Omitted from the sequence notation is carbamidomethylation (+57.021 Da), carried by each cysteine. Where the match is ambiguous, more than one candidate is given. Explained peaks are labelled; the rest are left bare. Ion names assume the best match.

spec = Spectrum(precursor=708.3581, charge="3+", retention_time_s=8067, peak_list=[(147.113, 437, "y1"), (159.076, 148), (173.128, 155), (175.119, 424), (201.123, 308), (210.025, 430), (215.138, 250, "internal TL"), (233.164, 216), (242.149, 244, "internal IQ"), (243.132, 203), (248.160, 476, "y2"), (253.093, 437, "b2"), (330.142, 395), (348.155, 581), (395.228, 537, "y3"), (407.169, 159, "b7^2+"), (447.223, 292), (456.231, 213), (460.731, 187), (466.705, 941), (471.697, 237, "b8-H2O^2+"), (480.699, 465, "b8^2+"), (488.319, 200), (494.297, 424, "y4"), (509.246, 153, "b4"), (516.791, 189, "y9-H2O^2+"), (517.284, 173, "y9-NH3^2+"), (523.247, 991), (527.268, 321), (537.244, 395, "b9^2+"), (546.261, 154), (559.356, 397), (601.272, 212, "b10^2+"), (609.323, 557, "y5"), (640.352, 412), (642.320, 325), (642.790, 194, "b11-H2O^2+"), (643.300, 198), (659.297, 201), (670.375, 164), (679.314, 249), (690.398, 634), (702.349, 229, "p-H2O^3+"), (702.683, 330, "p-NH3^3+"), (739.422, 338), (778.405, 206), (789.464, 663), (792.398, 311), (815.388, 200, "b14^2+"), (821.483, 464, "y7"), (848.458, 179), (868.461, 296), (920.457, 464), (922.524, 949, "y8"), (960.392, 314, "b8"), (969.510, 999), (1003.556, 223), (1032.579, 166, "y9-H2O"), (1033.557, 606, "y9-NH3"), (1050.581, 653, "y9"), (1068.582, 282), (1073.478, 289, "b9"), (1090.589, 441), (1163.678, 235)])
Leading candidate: HDQKGSCFIQTLVDVFTK
Confidence: 99%
Molecular formula: C94H147N25O29S; Taxon: Homo sapiens

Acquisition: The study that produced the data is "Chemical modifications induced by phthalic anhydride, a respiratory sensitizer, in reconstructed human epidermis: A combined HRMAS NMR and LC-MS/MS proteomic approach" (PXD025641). Sampled organism(s): Homo sapiens. Recorded for this sample: material: reconstructed human epidermis. Peptides were generated by digestion with trypsin. The spectra were recorded on Q Exactive HF.